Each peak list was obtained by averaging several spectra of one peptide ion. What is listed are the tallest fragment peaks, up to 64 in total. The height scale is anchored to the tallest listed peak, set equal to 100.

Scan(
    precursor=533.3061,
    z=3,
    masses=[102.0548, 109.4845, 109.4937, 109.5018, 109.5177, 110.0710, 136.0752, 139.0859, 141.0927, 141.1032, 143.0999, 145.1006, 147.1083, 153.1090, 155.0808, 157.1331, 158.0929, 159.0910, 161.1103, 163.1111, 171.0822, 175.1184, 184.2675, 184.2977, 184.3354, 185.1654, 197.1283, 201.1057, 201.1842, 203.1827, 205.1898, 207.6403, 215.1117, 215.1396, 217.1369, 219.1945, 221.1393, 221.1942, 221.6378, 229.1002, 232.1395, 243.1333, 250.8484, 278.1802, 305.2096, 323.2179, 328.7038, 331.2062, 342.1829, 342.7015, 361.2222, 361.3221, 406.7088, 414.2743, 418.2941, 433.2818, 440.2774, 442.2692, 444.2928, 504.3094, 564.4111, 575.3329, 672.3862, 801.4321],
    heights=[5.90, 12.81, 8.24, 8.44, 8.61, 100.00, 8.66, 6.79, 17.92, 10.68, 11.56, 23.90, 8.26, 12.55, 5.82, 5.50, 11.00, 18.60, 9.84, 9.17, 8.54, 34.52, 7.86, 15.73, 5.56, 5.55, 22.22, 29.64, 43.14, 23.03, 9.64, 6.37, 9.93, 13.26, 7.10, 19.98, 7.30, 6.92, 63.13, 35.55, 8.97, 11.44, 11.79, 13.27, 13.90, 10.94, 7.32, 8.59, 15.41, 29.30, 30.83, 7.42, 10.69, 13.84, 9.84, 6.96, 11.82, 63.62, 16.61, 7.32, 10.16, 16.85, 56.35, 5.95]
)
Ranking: {"[+304.2054]-HLELEPMIVGR": "99%"}
Modifications: an iTRAQ 8-plex tag on the N-terminus; Intensity explained: 54%; Cleavages seen: 10 of 10; Protein match: Phosphomethylpyrimidine synthase, chloroplastic (THIC, O82392); Location: 209-219; Stretches of unproven order: none
Peak assignments: 102.0548 immonium E, 110.0710 immonium H, 158.0929 y1-NH3, 175.1184 y1, 201.1057 internal-PM-CO, 215.1117 y2-NH3, 215.1396 internal-LE-CO, 221.6378 b1++, 229.1002 internal-PM, 232.1395 y2, 243.1333 internal-LE, 278.1802 b2++, 305.2096 cleaved tag, 331.2062 y3, 342.1829 internal-PMI, 342.7015 b3++, 414.2743 a1, 442.2692 b1, 444.2928 y4, 575.3329 y5, 672.3862 y6, 801.4321 y7

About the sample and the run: The biological material was derived from Arabidopsis thaliana. Peptides were fragmented with HCD.